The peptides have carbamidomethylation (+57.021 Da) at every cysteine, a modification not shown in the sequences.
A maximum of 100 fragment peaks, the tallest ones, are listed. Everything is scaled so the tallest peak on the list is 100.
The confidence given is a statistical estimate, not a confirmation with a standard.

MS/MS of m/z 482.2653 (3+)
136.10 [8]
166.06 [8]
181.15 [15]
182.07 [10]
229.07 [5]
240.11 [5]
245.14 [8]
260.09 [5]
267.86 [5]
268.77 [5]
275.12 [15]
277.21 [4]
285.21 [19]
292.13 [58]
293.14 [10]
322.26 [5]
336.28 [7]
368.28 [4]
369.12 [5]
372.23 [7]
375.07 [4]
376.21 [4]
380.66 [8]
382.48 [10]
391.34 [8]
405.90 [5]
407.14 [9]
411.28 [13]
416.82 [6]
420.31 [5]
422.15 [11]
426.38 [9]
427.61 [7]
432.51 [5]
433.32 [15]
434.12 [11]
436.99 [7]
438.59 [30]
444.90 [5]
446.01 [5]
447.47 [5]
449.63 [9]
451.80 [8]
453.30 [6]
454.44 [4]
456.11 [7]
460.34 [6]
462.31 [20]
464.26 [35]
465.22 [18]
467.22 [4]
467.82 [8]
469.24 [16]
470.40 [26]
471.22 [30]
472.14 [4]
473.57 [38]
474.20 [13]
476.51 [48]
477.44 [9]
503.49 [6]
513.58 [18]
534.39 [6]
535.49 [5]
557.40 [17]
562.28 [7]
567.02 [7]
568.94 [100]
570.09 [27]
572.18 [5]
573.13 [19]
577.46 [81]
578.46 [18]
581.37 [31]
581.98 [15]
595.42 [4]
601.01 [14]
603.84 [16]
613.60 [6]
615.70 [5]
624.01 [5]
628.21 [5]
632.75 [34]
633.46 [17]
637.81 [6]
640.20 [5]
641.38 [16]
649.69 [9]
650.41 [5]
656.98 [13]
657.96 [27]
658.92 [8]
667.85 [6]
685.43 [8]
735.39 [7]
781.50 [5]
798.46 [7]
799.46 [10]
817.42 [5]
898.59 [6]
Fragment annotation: {"y2": 245.14, "y4": 470.40, "y5": 557.40, "y6": 685.43, "y8(2+)": 449.63, "y9(2+)": 513.58, "y10(2+)": 577.46, "y11(2+)": 641.38, "b2": 292.13, "b3": 420.31, "b6(2+)": 380.66, "b10(2+)": 601.01, "b11(3+)": 438.59, "b2-NH3 or b4(2+)": 275.12, "precursor-H2O(3+)": 476.51}
Peptide: YQQKPDQSPKLL - 99%
Molecular formula: C65H105N17O20
Monoisotopic mass: 1443.7722 Da
Share of listed intensity explained: 28%
Cleavages seen: 9 of 11
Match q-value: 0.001

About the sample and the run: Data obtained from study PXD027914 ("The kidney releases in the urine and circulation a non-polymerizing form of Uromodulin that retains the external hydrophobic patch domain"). Derived from Homo sapiens. Sample conditions: method: Orbitrap Fusion Lumos, chymotrypsin digest, CID. Proteins were proteolysed with chymotrypsin. Fragmentation was done with CID. Fragments were measured at unit resolution, so match them within 0.5 m/z.